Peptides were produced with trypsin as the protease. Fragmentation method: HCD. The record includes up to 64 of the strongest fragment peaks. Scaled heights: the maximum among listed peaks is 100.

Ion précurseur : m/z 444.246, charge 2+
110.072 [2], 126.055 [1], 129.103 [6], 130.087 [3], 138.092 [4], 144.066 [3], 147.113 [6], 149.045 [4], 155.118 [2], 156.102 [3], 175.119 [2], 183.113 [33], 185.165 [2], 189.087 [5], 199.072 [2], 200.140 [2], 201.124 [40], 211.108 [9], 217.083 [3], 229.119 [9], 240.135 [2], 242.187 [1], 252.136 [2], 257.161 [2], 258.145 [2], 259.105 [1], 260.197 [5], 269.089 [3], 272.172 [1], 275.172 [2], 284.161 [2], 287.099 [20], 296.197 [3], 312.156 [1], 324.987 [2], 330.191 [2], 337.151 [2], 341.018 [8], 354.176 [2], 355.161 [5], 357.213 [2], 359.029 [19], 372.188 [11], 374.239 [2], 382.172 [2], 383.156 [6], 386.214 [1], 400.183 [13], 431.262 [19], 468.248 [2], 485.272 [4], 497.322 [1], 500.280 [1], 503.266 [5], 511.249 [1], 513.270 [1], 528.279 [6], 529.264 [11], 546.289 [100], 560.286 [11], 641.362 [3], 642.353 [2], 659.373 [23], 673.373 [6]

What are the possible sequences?
EVIN(deam)GNIK
Chance of being right: 99%

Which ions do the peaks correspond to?
129.103 is y1-H2O, 130.087 is y1-NH3, 147.113 is y1, 201.124 is a2, 211.108 is b2-H2O, 229.119 is b2, 242.187 is y2-H2O, 260.197 is y2, 287.099 is int. N(deam)GN, 330.191 is y6(2+), 357.213 is y3-NH3, 374.239 is y3, 400.183 is int. IN(deam)GN, 431.262 is y4, 529.264 is y5-NH3, 546.289 is y5, 642.353 is y6-NH3, 659.373 is y6

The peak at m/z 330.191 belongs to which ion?
m/z 330.191 is assigned as y6(2+), that is, the last 6 residues (INGNIK), charge 2+.

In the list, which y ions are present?
y1, y2, y3, y4, y5 and y6.

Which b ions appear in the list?
b2.